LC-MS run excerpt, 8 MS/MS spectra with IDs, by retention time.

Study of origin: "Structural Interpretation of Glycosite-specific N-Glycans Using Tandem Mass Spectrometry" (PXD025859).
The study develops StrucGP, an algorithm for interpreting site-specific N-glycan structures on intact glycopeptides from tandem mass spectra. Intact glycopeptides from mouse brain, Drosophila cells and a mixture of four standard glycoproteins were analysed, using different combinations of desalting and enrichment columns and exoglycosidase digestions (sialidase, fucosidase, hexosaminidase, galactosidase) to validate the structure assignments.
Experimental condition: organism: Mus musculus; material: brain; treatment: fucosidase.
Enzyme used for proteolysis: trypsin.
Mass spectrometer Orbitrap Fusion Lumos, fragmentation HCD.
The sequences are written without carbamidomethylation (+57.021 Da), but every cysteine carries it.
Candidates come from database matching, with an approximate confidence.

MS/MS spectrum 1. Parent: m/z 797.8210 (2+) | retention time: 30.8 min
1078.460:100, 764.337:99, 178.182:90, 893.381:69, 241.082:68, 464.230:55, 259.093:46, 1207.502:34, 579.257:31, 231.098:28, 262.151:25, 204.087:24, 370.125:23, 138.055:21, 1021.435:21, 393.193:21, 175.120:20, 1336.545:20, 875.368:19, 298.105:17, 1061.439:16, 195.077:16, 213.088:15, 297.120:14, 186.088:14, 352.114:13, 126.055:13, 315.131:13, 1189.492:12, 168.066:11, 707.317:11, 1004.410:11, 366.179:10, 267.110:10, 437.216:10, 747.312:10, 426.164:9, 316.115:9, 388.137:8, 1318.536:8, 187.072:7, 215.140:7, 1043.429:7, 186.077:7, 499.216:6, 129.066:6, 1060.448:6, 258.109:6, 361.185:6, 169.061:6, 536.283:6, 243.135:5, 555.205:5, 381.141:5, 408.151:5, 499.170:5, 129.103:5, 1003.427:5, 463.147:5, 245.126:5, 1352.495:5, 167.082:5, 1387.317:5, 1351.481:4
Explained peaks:
  169.061 EG-H2O internal
  175.120 y1
  186.088 GQ internal
  187.072 EG internal
  231.098 a2
  241.082 b2-H2O
  245.126 y2-NH3
  258.109 QE internal
  259.093 b2
  262.151 y2
  297.120 EGQ-H2O internal
  298.105 EEG-H2O internal
  315.131 EGQ internal
  316.115 EEG internal
  370.125 b3-H2O
  388.137 b3
  393.193 y3
  464.230 y4
  499.170 b4-H2O
  579.257 y5
  707.317 y6
  747.312 y7-NH3
  764.337 y7
  875.368 y8-H2O
  893.381 y8
  1003.427 y9-H2O
  1004.410 y9-NH3
  1021.435 y9
  1060.448 y10-H2O
  1061.439 y10-NH3
  1078.460 y10
  1189.492 y11-H2O
  1207.502 y11
  1318.536 y12-H2O
  1336.545 y12
Ranked matches:
1. EEEEGQEGQDAMSR: 99%
Precursor neutral mass: 1593.627 Da

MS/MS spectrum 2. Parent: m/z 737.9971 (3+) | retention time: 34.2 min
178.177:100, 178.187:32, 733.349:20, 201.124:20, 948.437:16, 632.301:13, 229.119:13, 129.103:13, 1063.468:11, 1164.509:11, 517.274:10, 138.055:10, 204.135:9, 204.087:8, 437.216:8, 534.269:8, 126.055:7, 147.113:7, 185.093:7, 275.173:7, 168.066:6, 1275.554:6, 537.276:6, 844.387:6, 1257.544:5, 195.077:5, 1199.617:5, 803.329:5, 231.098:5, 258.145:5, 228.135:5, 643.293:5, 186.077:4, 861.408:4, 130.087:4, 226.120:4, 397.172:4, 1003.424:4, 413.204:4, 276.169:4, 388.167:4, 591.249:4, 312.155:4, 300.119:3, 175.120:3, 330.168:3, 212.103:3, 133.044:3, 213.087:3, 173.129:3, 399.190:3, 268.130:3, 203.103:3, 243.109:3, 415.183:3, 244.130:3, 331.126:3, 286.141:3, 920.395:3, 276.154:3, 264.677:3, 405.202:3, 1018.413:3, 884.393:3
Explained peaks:
  129.103 y1-H2O
  130.087 y1-NH3
  133.044 imm. C(cam)
  147.113 y1
  201.124 a2
  204.135 y2
  229.119 b2
  258.145 y3-NH3
  275.173 y3
  312.155 b3-H2O
  330.168 b3
  331.126 DSQ internal
  388.167 CVQ internal
  413.204 b4-H2O
  517.274 y5
  632.301 y6
  643.293 b6-H2O
  733.349 y7
  803.329 b7-H2O
  844.387 y8-NH3
  861.408 y8
  948.437 y9
  1063.468 y10
  1164.509 y11
  1275.554 y12-NH3
Ranked matches:
1. VETTTECVQTDSQTDNQAGK: 99%
Precursor neutral mass: 2210.969 Da

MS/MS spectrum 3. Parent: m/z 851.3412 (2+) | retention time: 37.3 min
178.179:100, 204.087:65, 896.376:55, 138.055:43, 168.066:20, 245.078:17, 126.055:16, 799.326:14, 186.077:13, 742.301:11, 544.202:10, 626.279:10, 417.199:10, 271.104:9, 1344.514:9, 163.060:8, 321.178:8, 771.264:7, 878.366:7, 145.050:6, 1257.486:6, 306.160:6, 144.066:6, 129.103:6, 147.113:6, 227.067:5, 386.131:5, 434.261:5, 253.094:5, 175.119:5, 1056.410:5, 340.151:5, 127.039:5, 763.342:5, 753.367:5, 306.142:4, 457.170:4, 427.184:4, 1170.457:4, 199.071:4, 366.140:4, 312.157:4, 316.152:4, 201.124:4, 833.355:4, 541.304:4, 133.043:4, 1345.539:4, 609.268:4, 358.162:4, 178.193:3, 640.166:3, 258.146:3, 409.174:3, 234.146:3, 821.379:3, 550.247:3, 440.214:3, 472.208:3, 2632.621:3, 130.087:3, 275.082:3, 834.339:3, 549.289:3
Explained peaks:
  133.043 imm. C(cam)
  227.067 b2-H2O
  245.078 b2
  253.094 y2-H2O
  271.104 y2
  316.152 DLS internal
  340.151 b3-H2O
  358.162 b3
  386.131 y3
  427.184 b4-H2O
  440.214 PGPTS internal
  457.170 y4
  472.208 PTSAD internal
  544.202 y5
  609.268 PTSADH internal
  742.301 y7
  799.326 y8
  878.366 y9-H2O
  896.376 y9
  1056.410 y10
  1170.457 y11
  1257.486 y12
  1344.514 y13
Ranked matches:
1. EDLSSNCPGPTSADHD: 99%
Precursor neutral mass: 1700.668 Da

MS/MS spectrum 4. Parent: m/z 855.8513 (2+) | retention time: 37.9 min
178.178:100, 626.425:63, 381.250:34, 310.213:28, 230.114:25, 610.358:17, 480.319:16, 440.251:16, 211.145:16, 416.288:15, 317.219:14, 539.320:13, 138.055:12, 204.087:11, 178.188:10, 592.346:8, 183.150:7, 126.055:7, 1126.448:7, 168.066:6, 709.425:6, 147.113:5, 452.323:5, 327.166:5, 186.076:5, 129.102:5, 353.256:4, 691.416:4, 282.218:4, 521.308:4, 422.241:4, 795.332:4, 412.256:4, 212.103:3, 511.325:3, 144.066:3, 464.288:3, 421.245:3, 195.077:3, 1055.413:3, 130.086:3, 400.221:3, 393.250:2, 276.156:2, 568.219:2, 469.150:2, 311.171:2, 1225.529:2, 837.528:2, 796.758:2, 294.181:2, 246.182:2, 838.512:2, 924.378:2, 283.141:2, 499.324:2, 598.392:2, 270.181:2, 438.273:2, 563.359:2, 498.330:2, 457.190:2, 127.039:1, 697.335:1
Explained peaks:
  129.102 y1-H2O
  130.086 y1-NH3
  147.113 y1
  212.103 b3
  469.150 b5-NH3
  568.219 b6-NH3
  795.332 y7
  924.378 y8
  1055.413 y9
  1126.448 y10
  1225.529 y11
Ranked matches:
1. GPGCNVAMETSCADNK: 90%
Precursor neutral mass: 1709.688 Da

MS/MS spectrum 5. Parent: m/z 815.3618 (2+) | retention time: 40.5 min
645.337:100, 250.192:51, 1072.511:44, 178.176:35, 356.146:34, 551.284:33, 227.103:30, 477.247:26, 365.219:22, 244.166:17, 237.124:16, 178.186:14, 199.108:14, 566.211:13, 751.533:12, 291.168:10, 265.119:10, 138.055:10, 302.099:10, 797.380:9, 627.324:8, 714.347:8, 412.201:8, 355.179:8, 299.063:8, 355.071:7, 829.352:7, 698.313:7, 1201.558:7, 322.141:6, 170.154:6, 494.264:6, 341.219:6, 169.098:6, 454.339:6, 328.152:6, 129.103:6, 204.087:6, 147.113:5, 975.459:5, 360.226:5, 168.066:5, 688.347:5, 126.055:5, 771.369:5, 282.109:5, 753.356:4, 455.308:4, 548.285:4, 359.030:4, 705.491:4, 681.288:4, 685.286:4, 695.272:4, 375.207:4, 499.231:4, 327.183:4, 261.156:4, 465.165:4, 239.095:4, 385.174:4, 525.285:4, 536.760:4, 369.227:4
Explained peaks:
  129.103 y1-H2O
  147.113 y1
  244.166 y2
  282.109 b3-H2O
  375.207 y3
  536.760 y10²⁺
  688.347 y6
  975.459 y9
  1072.511 y10
  1201.558 y11
Ranked matches:
1. DSPEEPSAENQAMPK: 90%
Precursor neutral mass: 1628.709 Da

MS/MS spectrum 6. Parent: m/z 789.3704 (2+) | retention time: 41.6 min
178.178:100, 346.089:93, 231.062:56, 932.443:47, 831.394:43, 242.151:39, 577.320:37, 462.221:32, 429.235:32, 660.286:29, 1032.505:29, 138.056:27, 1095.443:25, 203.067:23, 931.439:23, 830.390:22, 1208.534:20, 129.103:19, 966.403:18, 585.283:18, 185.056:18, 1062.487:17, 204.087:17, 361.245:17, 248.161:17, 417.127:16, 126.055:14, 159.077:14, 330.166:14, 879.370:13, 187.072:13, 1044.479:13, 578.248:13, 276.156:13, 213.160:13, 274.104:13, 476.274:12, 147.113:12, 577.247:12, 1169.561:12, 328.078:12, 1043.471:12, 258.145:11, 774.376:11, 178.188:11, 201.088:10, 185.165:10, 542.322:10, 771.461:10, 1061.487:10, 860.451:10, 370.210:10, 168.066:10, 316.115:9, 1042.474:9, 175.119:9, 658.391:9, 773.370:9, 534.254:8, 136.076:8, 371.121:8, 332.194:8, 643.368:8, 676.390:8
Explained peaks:
  129.103 y1-H2O
  147.113 y1
  242.151 b3
  332.194 y3
  370.210 b4
  534.254 y5
  660.286 y12-NH3²⁺
  879.370 y8
  966.403 y9
  1044.479 b10
  1095.443 y10
  1208.534 y11
Ranked matches:
1. GALQIESSEESDQGK: 99%
Precursor neutral mass: 1576.726 Da

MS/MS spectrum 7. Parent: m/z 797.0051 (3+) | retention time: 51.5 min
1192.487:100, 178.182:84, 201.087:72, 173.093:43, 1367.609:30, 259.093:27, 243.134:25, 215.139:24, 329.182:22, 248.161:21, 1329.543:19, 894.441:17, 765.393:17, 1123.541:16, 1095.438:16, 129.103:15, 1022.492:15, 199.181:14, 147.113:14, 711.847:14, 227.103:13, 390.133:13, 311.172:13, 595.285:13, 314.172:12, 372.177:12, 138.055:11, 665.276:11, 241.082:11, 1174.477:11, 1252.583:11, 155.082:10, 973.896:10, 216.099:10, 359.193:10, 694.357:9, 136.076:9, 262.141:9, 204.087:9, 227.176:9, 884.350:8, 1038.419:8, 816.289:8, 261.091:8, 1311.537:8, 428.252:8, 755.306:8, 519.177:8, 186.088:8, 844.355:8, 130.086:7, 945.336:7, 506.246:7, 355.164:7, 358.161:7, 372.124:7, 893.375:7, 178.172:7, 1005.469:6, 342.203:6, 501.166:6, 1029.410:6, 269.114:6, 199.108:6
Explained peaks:
  129.103 y1-H2O
  130.086 y1-NH3
  147.113 y1
  173.093 a2
  201.087 b2
  248.161 y2
  314.172 b3
  358.161 EEV internal
  359.193 y3-H2O
  372.124 EEM-H2O internal
  372.177 ELE internal
  390.133 EEM internal
  506.246 y4
  519.177 EEME internal
  665.276 y11²⁺
  893.375 y7
  973.896 y16²⁺
  1029.410 y17-H2O²⁺
  1038.419 y17²⁺
  1095.438 y9
  1174.477 y10-H2O
  1192.487 y10
  1311.537 y11-H2O
  1329.543 y11
Ranked matches:
1. AELEEMEEVHPSDEEEEETK: 99%
Precursor neutral mass: 2387.993 Da

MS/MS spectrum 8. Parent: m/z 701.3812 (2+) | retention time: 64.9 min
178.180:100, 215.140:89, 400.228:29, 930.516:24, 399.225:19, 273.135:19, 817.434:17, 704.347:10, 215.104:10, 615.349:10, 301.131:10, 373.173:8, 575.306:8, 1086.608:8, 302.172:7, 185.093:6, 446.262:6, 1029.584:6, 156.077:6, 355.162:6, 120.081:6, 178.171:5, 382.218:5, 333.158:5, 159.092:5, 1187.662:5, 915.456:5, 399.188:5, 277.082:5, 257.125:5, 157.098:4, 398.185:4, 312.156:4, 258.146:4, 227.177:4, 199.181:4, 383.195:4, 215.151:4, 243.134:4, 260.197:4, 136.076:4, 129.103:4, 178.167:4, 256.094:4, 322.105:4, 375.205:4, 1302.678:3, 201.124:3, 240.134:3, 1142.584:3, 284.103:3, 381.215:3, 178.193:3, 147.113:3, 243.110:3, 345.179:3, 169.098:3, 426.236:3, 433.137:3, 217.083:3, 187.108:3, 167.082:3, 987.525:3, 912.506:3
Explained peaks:
  129.103 y1-H2O
  147.113 y1
  187.108 a2
  215.104 b2
  240.134 TGV-H2O internal
  258.146 TGV internal
  260.197 y2
  345.179 a4
  355.162 b4-H2O
  373.173 b4
  446.262 y4
  575.306 y5
  704.347 y6
  817.434 y7
  912.506 y8-H2O
  930.516 y8
  1029.584 y9
  1086.608 y10
  1187.662 y11
  1302.678 y12
Ranked matches:
1. VDTGVILEEGELK: 99%
Precursor neutral mass: 1400.748 Da